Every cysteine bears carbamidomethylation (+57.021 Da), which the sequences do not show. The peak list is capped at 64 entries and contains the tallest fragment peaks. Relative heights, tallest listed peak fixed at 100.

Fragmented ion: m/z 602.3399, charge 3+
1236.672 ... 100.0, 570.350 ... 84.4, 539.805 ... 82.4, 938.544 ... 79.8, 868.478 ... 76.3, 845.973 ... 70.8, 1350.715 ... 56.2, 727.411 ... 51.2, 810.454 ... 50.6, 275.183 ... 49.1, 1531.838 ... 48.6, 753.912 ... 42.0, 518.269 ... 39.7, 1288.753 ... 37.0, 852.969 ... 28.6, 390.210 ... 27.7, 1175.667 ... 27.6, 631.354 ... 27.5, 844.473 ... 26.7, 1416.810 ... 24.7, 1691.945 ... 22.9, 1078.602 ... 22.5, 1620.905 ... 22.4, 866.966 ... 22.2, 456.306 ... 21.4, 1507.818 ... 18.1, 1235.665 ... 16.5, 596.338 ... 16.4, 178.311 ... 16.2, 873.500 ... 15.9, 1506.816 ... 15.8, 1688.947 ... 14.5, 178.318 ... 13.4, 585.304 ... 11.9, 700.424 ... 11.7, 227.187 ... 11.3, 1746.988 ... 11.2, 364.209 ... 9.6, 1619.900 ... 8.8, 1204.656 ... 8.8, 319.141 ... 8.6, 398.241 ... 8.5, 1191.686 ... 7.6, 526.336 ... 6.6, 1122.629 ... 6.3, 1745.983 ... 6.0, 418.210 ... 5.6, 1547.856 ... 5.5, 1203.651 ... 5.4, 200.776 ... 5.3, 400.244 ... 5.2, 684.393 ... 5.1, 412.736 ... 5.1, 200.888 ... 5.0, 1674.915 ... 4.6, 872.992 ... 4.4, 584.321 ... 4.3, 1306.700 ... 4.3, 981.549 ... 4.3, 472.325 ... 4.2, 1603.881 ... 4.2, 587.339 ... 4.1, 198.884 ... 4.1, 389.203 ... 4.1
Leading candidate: TRDQLLPPSPNNRIAL
How sure: 99%
Calculated mass: 1803.9955 Da
Bond coverage: 14 of 15
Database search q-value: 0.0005
Protein: Collagen alpha-1(VI) chain (COL6A1, P12109)
Observed mass: 1803.998 Da
Peak labels: 275.183 c2; 364.209 b6(2+); 389.203 c3-1; 390.210 c3; 412.736 b7(2+); 456.306 z4; 472.325 y4; 518.269 c4; 539.805 y10(2+); 570.350 z5; 587.339 y11-18(2+); 631.354 c5; 684.393 z6; 727.411 b6; 753.912 c13(2+); 810.454 c14(2+); 844.473 z15(2+); 845.973 c15(2+); 868.478 z8; 938.544 c8; 981.549 y9; 1078.602 y10; 1122.629 c10; 1175.667 z11; 1191.686 y11; 1235.665 c11-1; 1236.672 c11; 1288.753 z12; 1350.715 c12; 1416.810 z13; 1506.816 c13; 1507.818 c13 13C; 1531.838 z14; 1547.856 y14; 1619.900 c14; 1688.947 z15+1

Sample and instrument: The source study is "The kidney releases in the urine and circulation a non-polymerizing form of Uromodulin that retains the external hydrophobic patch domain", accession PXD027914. The sample material stems from Homo sapiens. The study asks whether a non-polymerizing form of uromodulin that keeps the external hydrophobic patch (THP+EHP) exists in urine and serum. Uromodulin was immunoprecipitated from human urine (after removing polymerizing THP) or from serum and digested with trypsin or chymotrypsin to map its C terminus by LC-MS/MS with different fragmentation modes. Sample conditions: method: Orbitrap Fusion Lumos, chymotrypsin digest, EThcD. Digestion enzyme: chymotrypsin. The fragments were produced by EThcD.